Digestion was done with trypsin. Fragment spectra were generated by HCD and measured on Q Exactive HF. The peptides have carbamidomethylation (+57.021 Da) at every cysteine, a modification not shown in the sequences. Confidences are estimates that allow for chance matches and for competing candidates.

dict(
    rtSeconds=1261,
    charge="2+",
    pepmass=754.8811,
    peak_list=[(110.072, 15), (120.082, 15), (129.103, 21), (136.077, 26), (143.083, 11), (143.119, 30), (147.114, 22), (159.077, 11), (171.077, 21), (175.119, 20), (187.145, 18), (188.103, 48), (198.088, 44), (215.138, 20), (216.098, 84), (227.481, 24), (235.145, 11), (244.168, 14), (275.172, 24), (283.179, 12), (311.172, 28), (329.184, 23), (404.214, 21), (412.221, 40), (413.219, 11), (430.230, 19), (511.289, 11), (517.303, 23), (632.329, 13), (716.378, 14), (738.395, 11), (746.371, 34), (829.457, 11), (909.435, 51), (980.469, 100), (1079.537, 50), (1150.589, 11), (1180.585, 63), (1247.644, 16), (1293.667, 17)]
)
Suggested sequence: NTLTVAYNDLEGAK (99%)
Formula: C65H105N17O24; Calculated monoisotopic mass: 1507.7518 Da; Share of listed intensity explained: 76%; Bonds covered: 11 of 13; Neutral mass: 1507.748 Da
Assignments: y1 +K (147.114) | y3 +GA (275.172) | y4 +E (404.214) | y5 +L (517.303) | y6 +D (632.329) | y7 +N (746.371) | y8 +Y (909.435) | y9 +A (980.469) | y10 +V (1079.537) | y11 +T (1180.585) | y12 +L (1293.667) | b2 +NT (216.098) | b3 +L (329.184) | b4 +T (430.230) | y1-H2O (129.103) | b2-H2O (198.088) | b3-H2O (311.172) | b4-H2O (412.221) | b5-H2O (511.289) | a2 (188.103) | internal TL-CO (187.145) | internal TL (215.138) | Imm-Y (136.077)